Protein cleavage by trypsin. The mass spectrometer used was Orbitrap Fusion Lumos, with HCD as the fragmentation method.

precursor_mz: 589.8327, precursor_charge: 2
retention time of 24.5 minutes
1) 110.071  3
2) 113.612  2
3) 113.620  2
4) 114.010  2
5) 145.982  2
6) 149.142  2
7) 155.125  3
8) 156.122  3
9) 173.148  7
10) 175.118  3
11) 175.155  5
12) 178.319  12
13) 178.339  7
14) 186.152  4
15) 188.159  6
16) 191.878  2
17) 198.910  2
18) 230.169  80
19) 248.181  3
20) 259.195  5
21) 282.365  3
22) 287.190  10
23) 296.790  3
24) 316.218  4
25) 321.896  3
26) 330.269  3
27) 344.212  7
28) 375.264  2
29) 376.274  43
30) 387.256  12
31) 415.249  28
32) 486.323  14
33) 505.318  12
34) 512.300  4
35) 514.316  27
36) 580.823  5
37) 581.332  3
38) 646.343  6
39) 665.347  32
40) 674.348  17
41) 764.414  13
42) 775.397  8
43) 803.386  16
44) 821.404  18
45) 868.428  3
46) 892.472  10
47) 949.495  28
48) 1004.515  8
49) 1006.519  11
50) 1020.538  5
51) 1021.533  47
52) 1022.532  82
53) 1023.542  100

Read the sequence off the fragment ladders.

Precursor record: m/z 589.8327 | charge 2+ | neutral mass 1177.651 Da.

y series | from C-terminus | start H2O + H+ (19.018):
y1 376.274: +357.256 = K(+229.16)
y2 505.318: +129.044 = E
y3 665.347: +160.029 = C(+57.02)
y4 764.414: +99.067 = V
y(n) 892.472: +128.058 = a mass that would fit Q, or A + G
MH+ exceeds the last y ion by 286.19, corresponding to G with the terminal +229.16

b ladder from the N-terminus, baseline proton = 1.007:
b1 287.190: +286.183 = G with the terminal +229.16
b2 344.212: +57.022 = G
b3 415.249: +71.037 = A
b4 514.316: +99.067 = V
b5 674.348: +160.032 = C(+57.02)
b6 803.386: +129.038 = E
From: last b ion; to: whole peptide (MH+ - H2O); difference: 357.26 = K(+229.16)

Peptide match (+229.16)-GGAVC(+57.02)EK(+229.16); calc. mass 1177.653 Da.

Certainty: 0.99
Marked peaks: 230.169 [intact tag] | 259.195 [a1] | 287.190 [b1] | 316.218 [a2] | 344.212 [b2] | 376.274 [y1] | 387.256 [a3] | 415.249 [b3] | 486.323 [a4] | 505.318 [y2] | 514.316 [b4] | 580.823 [prec-18^2+] | 665.347 [y3] | 674.348 [b5] | 764.414 [y4] | 775.397 [a6] | 803.386 [b6] | 892.472 [y6]